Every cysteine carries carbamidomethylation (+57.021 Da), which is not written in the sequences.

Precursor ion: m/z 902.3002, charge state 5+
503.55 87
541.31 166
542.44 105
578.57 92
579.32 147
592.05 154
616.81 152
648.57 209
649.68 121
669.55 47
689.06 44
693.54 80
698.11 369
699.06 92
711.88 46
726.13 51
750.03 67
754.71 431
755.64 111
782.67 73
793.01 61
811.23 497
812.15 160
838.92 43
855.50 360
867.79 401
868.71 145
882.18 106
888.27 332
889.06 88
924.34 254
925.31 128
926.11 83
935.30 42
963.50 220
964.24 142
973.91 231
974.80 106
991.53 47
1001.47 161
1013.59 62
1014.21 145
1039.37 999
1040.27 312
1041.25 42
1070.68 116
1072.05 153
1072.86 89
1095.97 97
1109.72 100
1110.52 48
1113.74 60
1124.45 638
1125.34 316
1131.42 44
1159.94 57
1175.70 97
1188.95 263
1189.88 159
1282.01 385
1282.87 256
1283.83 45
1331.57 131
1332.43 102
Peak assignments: 1039.37 y(18)^2 | 1124.45 y(20)^2 | 750.03 y(20)^3 | 1188.95 y(21)^2 | 793.01 y(21)^3 | 1282.01 y(22)^2 | 1331.57 y(23)^2 | 888.27 y(23)^3 | 963.50 y(25)^3 | 592.05 b(11)^2 | 648.57 b(12)^2 | 698.11 b(13)^2 | 867.79 b(16)^2 | 1131.42 b(20)^2 | 754.71 b(20)^3 or b(14)^2 | 811.23 b(22)^3 or b(15)^2 | 924.34 b(8)-NH3 or b(17)^2
First choice: ERAGHTCEAAVIVILILVWEGIPLSLADKLYSELTETLRK
Est. probability: 90%
Mods: only the fixed ones; Theoretical neutral mass: 4506.4560 Da; Intensity explained: 50%; Bond coverage: 10 of 39; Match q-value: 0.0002; Protein: Methylcytosine dioxygenase TET2 (TET2, Q6N021); Protein positions: 1215-1254; Species: Homo sapiens

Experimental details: Proteolysis: trypsin. The mass spectrometer used was LTQ Orbitrap Elite, with CID as the fragmentation method. Fragment masses are of low resolution, good to about 0.5 m/z.